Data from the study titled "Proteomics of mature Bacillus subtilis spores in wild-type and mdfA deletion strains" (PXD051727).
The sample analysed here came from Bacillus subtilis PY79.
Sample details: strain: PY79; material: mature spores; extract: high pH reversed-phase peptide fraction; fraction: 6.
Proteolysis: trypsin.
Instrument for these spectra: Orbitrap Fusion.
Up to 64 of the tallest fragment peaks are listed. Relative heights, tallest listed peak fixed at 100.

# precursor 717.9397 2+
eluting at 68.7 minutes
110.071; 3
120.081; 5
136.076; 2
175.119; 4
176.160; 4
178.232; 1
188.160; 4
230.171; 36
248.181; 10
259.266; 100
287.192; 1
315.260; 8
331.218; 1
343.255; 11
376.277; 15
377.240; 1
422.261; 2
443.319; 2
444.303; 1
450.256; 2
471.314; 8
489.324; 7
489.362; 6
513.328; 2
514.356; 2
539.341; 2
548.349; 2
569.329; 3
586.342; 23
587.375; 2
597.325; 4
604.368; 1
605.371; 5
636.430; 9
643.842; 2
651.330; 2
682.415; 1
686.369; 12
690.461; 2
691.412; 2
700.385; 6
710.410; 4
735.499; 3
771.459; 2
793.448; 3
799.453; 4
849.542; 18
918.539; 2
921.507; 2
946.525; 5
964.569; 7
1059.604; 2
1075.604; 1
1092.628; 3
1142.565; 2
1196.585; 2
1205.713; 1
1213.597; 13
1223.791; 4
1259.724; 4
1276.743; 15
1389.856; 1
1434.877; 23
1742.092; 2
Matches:
#1 [+229.1629]-LQN[+0.9840]NVFLK[+229.1629] - 0.99
Molecular formula: C61[13C]8H113N13[15N]2O17 | Error: +0.0 ppm | Bond coverage: 7 of 7 | From protein: Poly(glycerol-phosphate) alpha-glucosyltransferase (tagE, P13484) | Location: 402-409 | Precursor neutral mass: 1433.865 Da
Interpreted peaks: y(1) +K[+229.1629] (376.277); y(2) +L (489.362); y(3) +F (636.430); y(4) +V (735.499); y(5) +N (849.542); y(6) +N[+0.9840] (964.569); y(7) +Q (1092.628); b(1) +[+229.1629]-L (343.255); b(2) +Q (471.314); b(3) +N[+0.9840] (586.342); b(4) +N (700.385); b(5) +V (799.453); b(6) +F (946.525); b(7) +L (1059.604); y(7)-17 (1075.604); a(1) (315.260); a(2) (443.319); a(5) (771.459); p (1434.877); immonium F (120.081); tag ion (230.171)